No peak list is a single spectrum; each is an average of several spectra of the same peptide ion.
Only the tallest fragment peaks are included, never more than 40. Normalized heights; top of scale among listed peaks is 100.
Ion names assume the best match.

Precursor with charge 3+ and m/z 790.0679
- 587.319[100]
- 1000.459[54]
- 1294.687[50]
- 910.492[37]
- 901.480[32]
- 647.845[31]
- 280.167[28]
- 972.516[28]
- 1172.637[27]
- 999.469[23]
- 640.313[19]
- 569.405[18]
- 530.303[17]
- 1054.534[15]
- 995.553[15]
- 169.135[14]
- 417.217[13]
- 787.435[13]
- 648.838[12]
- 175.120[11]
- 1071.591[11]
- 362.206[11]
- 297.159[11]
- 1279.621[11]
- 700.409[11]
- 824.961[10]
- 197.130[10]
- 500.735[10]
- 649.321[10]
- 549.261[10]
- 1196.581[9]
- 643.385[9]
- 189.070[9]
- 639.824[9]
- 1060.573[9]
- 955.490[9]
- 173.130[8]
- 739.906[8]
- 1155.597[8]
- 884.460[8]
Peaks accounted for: 362.206 y4 | 587.319 y6 | 700.409 y7 | 787.435 y8 | 901.480 y9 | 972.516 y10 | 1071.591 y11 | 1172.637 y12 | 1000.459 b9 | 500.735 b9^2+ | 549.261 b10^2+ | 1196.581 b11 | 649.321 b12^2+ | 884.460 y9-17 | 955.490 y10-17 | 1155.597 y12-17 | 1279.621 b12-18 | 640.313 b12-18^2+ | 169.135 internal-PV-28 | 197.130 internal-PV | 297.159 internal-PQA
Suggested sequence: SQ(deam)TVHFQGNPVTVANSIPQAGSK 0.50; alternatively SQTVHFQ(deam)GNPVTVANSIPQAGSK 0.25; alternatively SQTVHFQGN(deam)PVTVANSIPQAGSK 0.10
Too few site-determining ions to place the modification firmly.
Protein's organism: Escherichia coli

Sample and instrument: Sample origin: Escherichia coli. Tandem mass spectra were obtained by HCD.